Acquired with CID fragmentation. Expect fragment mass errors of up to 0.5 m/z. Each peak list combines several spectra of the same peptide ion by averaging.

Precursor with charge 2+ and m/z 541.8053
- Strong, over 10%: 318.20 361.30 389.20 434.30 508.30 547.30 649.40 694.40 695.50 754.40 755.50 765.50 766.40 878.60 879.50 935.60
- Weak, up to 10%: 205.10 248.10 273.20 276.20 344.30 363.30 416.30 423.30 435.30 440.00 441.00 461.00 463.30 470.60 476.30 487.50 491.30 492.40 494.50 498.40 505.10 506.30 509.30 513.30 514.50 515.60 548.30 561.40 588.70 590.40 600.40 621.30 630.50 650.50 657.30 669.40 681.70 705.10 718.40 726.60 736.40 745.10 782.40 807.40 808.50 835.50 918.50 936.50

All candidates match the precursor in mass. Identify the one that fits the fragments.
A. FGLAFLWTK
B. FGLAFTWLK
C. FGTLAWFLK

Choose A, FGLAFLWTK.

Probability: 99%
Identified fragments: 248.10 -> y2; 434.30 -> y3; 547.30 -> y4; 694.40 -> y5; 765.50 -> y6; 878.60 -> y7; 440.00 -> y7 2+; 935.60 -> y8; 205.10 -> b2; 318.20 -> b3; 389.20 -> b4; 649.40 -> b6; 835.50 -> b7; 416.30 -> y3-H2O; 508.30 -> a5; 435.30 -> y3 iso1; 548.30 -> y4 iso1; 650.50 -> b6 iso1; 695.50 -> y5 iso1; 766.40 -> y6 iso1; 879.50 -> y7 iso1